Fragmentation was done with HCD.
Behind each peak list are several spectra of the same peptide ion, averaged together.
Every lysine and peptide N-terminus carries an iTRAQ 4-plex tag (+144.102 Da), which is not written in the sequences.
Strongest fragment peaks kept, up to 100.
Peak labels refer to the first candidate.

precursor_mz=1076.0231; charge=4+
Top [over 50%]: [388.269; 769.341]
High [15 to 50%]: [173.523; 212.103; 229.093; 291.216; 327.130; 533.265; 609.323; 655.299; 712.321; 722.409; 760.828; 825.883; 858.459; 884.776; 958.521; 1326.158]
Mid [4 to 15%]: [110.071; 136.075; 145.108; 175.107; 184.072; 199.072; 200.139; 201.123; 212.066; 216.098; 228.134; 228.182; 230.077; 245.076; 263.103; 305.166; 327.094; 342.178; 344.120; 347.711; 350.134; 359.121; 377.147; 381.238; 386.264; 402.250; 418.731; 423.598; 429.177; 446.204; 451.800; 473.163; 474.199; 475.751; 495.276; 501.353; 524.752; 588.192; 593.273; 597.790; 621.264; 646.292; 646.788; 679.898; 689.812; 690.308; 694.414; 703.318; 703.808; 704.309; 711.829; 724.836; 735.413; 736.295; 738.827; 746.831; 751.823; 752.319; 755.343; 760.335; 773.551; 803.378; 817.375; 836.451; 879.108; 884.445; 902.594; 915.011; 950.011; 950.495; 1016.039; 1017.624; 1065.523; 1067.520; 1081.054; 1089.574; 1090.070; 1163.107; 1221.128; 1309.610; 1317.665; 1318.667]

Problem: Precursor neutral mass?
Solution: The value is 4300.063 Da, the product of (m/z − 1.00728) and 4.

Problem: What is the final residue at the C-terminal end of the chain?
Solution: Lysine (K).

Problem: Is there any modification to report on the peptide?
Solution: No, nothing to report.

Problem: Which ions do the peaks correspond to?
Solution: 291.216 is y1 +K, 388.269 is y2 +P, 501.353 is y3 +L, 773.551 is y4 +K, 902.594 is y5 +E, 451.800 is y5(2+), 1017.624 is y6 +D, 679.898 is y9(2+) +NNI, 858.459 is y12(2+) +NNE, 915.011 is y13(2+) +L, 958.521 is y14(2+) +S, 1016.039 is y15(2+) +D, 1089.574 is y16(2+) +F, 1163.107 is y17(2+) +F, 1326.158 is y20(2+) +PND, 884.445 is y20(3+), 381.238 is b2 +VH, 495.276 is b3 +N, 609.323 is b4 +N, 305.166 is b4(2+), 722.409 is b5 +I, 836.451 is b6 +N, 418.731 is b6(2+), 950.495 is b7 +N, 475.751 is b7(2+), 1065.523 is b8 +D, 533.265 is b8(2+), 597.790 is b9(2+) +E, 655.299 is b10(2+) +D, 712.321 is b11(2+) +N, 769.341 is b12(2+) +N, 825.883 is b13(2+) +L, 735.413 is y10-H2O(2+), 950.011 is y14-NH3(2+), 1081.054 is y16-NH3(2+), 1317.665 is y20-NH3(2+), 524.752 is b8-NH3(2+), 646.292 is b10-H2O(2+), 646.788 is b10-NH3(2+), 703.318 is b11-H2O(2+), 703.808 is b11-NH3(2+), 760.335 is b12-H2O(2+), 760.828 is b12-NH3(2+), 817.375 is b13-NH3(2+), 694.414 is a5, 200.139 is internal-NI-CO, 201.123 is internal-SL, 212.103 is internal-PN, 228.134 is internal-NI, 229.093 is internal-NN, 230.077 is internal-ND, 245.076 is internal-DE, 263.103 is internal-DF, 327.130 is internal-PND, 342.178 is internal-NNI, 344.120 is internal-NND, 350.134 is internal-FDS, 359.121 is internal-NDE, 377.147 is internal-NDF, 402.250 is internal-EK, 473.163 is internal-NNDE, 474.199 is internal-PNDF, 621.264 is internal-PNDFF, 736.295 is internal-PNDFFD, 110.071 is imm(H), 145.108 is tag ion, 704.309 is b11-NH3(2+) M+1, 884.776 is y20(3+) M+1, 1090.070 is y16(2+) M+1

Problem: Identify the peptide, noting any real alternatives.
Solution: VHNNINNDEDNNLPNDFFDSLNNENNIDEKLPK
Probability correct: 99%
Also possible: n/a